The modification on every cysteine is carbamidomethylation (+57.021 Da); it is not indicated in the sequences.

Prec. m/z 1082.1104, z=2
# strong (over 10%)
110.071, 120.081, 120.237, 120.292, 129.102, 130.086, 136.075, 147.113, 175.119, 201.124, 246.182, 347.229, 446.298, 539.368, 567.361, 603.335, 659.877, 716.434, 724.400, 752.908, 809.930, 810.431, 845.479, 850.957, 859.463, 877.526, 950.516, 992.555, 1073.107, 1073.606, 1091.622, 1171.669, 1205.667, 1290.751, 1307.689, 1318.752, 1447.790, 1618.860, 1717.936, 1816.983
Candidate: RPISIPGGVDVNIEGNVVTVK
ID confidence: almost certain
Theoretical neutral mass: 2162.2059 Da | Matched intensity: 89% | Measured neutral mass: 2162.206 Da | Order not fixed by the main ion series: R1-I5, P6-V9
Assignments: [(129.102, "y1-H2O"), (130.086, "y1-NH3"), (147.113, "y1"), (201.124, "internal IS"), (246.182, "y2"), (347.229, "y3"), (446.298, "y4"), (539.368, "a5"), (567.361, "b5"), (603.335, "b12^2"), (659.877, "b13^2"), (716.434, "y7"), (724.400, "b14^2"), (752.908, "b15^2"), (809.930, "b16^2"), (810.431, "b16^2+i"), (845.479, "y8"), (850.957, "b17-NH3^2"), (859.463, "b17^2"), (877.526, "b9"), (950.516, "b19-H2O^2"), (992.555, "b10"), (1073.107, "parent-H2O^2"), (1073.606, "parent-NH3^2"), (1091.622, "b11"), (1171.669, "y11"), (1205.667, "b12"), (1290.751, "a13"), (1318.752, "b13"), (1447.790, "b14"), (1618.860, "b16"), (1717.936, "b17"), (1816.983, "b18")]

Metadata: Digest: trypsin. The peptide ions were fragmented by HCD; the mass spectrometer was Orbitrap Exploris 480.